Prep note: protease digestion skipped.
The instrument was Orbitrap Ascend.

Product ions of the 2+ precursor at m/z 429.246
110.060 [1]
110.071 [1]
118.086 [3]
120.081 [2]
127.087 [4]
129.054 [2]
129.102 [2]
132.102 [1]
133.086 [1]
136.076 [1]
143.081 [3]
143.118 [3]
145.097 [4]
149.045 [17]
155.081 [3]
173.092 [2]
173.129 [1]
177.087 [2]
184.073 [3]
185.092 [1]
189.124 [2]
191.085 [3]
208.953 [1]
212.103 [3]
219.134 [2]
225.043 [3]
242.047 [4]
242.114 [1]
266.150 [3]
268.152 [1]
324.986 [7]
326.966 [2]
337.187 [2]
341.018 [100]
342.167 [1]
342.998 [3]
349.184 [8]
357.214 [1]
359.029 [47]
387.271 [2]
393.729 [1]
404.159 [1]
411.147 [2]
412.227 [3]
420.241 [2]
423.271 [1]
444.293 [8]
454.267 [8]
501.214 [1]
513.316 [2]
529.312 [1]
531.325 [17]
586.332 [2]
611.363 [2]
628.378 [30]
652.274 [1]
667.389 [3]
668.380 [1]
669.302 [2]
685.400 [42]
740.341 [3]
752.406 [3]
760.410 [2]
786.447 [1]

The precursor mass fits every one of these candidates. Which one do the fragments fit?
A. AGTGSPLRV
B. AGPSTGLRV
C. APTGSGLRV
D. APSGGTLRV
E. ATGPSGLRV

E, i.e. ATGPSGLRV. Matched b and y ions: 5 for A, 5 for B, 6 for C, 4 for D and 9 for E.

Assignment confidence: very high
Peak annotations: 118.086 is y1; 145.097 is a2; 155.081 is b2-H2O; 173.092 is b2; 212.103 is b3-H2O; 242.114 is internal GPS; 387.271 is y3; 393.729 is y8++; 420.241 is precursor-H2O++; 444.293 is y4; 513.316 is y5-H2O; 531.325 is y5; 628.378 is y6; 667.389 is y7-H2O; 685.400 is y7; 786.447 is y8